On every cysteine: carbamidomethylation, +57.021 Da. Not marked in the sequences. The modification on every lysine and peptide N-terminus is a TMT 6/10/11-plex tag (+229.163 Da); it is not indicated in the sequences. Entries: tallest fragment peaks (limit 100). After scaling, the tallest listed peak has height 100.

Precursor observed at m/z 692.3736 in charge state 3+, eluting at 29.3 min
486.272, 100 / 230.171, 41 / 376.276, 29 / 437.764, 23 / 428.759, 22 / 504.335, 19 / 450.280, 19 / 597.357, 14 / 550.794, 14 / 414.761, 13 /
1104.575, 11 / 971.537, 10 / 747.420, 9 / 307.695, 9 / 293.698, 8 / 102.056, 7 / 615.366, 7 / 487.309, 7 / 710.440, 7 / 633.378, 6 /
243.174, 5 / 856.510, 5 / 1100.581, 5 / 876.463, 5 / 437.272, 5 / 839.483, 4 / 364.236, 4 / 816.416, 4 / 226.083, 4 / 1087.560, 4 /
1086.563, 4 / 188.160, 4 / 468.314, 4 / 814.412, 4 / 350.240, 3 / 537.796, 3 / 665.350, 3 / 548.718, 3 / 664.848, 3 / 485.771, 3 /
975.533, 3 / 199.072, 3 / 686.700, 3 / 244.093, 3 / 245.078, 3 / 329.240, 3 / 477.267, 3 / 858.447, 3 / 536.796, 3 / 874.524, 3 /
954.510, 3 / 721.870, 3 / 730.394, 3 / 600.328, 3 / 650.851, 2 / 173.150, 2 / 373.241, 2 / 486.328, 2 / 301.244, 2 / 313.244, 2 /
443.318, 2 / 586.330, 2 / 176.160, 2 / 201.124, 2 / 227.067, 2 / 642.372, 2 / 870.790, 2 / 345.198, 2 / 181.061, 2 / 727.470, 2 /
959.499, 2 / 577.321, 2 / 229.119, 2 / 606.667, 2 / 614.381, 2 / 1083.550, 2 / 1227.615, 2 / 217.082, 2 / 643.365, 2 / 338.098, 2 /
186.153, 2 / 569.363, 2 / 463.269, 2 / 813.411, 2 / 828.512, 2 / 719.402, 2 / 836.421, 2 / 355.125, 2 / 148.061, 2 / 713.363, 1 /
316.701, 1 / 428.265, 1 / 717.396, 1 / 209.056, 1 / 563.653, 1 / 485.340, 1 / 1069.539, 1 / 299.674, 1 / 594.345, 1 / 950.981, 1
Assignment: VRELEN(+0.98)EVENEQK
Estimated confidence: very strong, 99%
Alternatives: none close
Formula: C82[13C]8H149N21[15N]2O32; Theoretical neutral mass: 2074.0948 Da; Backbone bonds with an ion: 12 of 12; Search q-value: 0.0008; From protein: Myosin-4 (Myh4, Q5SX39); Location: 1823-1835; Protein's organism: Mus musculus; Measured neutral mass: 2074.099 Da; Stretches of unproven order: none
Assigned peaks: {"376.276": "y1", "504.335": "y2", "633.378": "y3", "747.420": "y4", "876.463": "y5", "975.533": "y6", "1104.575": "y7", "329.240": "b1", "485.340": "b2", "243.174": "b2++", "614.381": "b3", "307.695": "b3++", "727.470": "b4", "364.236": "b4++", "856.510": "b5", "428.759": "b5++", "971.537": "b6", "486.272": "b6++", "1100.581": "b7", "550.794": "b7++", "600.328": "b8++", "664.848": "b9++", "721.870": "b10++", "486.328": "y2-H2O", "487.309": "y2-NH3", "615.366": "y3-H2O", "730.394": "y4-NH3", "858.447": "y5-H2O", "1086.563": "y7-H2O", "468.314": "b2-NH3", "597.357": "b3-NH3", "710.440": "b4-NH3", "839.483": "b5-NH3", "954.510": "b6-NH3", "477.267": "b6-H2O++", "1083.550": "b7-NH3", "713.363": "b10-NH3++", "301.244": "a1", "828.512": "a5", "686.700": "prec-NH3+++", "201.124": "internal-EV-CO", "217.082": "internal-EN(+0.98)-CO", "226.083": "internal-EN-H2O", "227.067": "internal-EN(+0.98)-H2O", "229.119": "internal-EV", "244.093": "internal-EN", "245.078": "internal-EN(+0.98)", "102.056": "imm E", "230.171": "tag ion", "665.350": "b9++ isotope", "1087.560": "y7-H2O isotope"}

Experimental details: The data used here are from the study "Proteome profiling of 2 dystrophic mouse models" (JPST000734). The analysed material came from Mus musculus. The sample: strain: C57BL/6 background; material: tibialis anterior muscle; health: mixed: healthy and Duchenne muscular dystrophy models; multiplexed genotypes: wild type, mdx, mdx52 (3 mice each); fraction: IEF fraction 26. Proteins were digested with trypsin. Acquisition: HCD on Q Exactive.